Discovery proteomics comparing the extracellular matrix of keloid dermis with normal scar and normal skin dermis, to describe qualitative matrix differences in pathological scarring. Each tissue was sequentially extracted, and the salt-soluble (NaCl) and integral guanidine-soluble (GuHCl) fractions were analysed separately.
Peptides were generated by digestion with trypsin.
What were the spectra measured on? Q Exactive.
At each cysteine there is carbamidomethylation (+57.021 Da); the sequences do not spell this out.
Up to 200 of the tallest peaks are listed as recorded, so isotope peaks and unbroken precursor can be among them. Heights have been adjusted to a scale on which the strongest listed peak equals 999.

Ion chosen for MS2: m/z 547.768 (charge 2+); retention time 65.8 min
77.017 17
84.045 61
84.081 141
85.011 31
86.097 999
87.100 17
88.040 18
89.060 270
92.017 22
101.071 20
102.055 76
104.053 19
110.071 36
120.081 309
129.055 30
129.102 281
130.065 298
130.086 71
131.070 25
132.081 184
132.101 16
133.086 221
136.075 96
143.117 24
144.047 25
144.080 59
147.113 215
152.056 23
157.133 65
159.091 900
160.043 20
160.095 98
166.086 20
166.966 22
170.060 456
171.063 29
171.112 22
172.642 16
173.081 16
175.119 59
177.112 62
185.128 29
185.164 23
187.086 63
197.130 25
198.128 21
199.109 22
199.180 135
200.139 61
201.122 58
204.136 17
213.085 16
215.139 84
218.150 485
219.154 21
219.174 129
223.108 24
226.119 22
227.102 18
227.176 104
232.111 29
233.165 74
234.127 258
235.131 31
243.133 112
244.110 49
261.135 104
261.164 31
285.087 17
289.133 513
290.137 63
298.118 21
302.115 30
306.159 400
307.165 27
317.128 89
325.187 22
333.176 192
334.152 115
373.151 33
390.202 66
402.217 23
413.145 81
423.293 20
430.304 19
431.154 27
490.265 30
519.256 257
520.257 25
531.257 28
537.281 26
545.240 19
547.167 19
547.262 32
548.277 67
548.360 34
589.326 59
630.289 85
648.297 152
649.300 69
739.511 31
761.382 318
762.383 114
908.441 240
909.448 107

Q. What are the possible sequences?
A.
1) WFLEWDAK	99%

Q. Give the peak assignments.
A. 84.05 (imm(E-H2O)); 84.08 (imm(K-NH3)); 86.10 (imm(L/I)); 87.10 (imm(L/I) 13C); 88.04 (imm(D)); 102.06 (imm(E)); 120.08 (imm(F)); 129.10 (y1-H2O+); 130.09 (y1-NH3+); 147.11 (y1+); 159.09 (imm(W)); 160.10 (imm(W) 13C); 200.14 (y2-H2O+); 201.12 (y2-NH3+); 215.14 (int LE-CO); 218.15 (y2+); 219.15 (y2+ 13C); 243.13 (int LE); 302.12 (int WD); 306.16 (a2+); 307.17 (a2+ 13C); 333.18 (y3+); 334.15 (b2+); 373.15 (int WDA); 390.20 (int FLE); 413.15 (int EWD-H2O); 431.15 (int EWD); 519.26 (y4+); 520.26 (y4+ 13C); 630.29 (y5-H2O+); 648.30 (y5+); 649.30 (y5+ 13C); 761.38 (y6+); 762.38 (y6+ 13C); 908.44 (y7+); 909.45 (y7+ 13C)

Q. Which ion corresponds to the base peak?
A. The ion imm(L/I) accounts for m/z 86.097: the immonium ion of leucine or isoleucine.

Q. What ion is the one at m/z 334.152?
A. The signal at m/z 334.152 corresponds to b2+, namely the first 2 residues (WF), charge 1+.

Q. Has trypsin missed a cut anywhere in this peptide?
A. None present.

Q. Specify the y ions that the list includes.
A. y1, y2, y3, y4, y5, y6 and y7.